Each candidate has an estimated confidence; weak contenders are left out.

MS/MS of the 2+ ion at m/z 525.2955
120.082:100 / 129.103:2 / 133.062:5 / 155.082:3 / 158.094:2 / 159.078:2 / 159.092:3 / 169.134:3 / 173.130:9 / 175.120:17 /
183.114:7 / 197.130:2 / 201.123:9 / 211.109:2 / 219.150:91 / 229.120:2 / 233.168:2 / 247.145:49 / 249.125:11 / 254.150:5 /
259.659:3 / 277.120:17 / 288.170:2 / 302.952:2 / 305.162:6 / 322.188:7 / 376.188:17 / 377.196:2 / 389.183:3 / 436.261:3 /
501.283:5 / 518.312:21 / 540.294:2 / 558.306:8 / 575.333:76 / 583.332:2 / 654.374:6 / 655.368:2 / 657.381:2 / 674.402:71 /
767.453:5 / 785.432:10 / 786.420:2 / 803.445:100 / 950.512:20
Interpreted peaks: 175.120 is y1, 322.188 is y2, 518.312 is y4, 259.659 is y4²⁺, 575.333 is y5, 288.170 is y5²⁺, 674.402 is y6, 803.445 is y7, 950.512 is y8, 247.145 is b2, 376.188 is b3, 158.094 is y1-NH3, 305.162 is y2-NH3, 501.283 is y4-NH3, 558.306 is y5-NH3, 657.381 is y6-NH3, 785.432 is y7-H2O, 786.420 is y7-NH3, 219.150 is a2, 155.082 is int GP, 169.134 is int PV-CO, 197.130 is int PV, 201.123 is int EV-CO, 211.109 is int EV-H2O, 229.120 is int EV, 249.125 is int FE-CO, 254.150 is int VGP, 277.120 is int FE, 120.082 is immonium F
Candidate: VFEVGPVFR
Confidence: near certain
Formula: C51H76N12O12
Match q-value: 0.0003
Residues whose order the peaks leave open: P6-V7

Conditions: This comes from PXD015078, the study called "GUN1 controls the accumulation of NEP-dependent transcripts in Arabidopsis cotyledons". The sample was taken from Arabidopsis thaliana. Enzyme: trypsin. The experiment used Q Exactive as its mass spectrometer.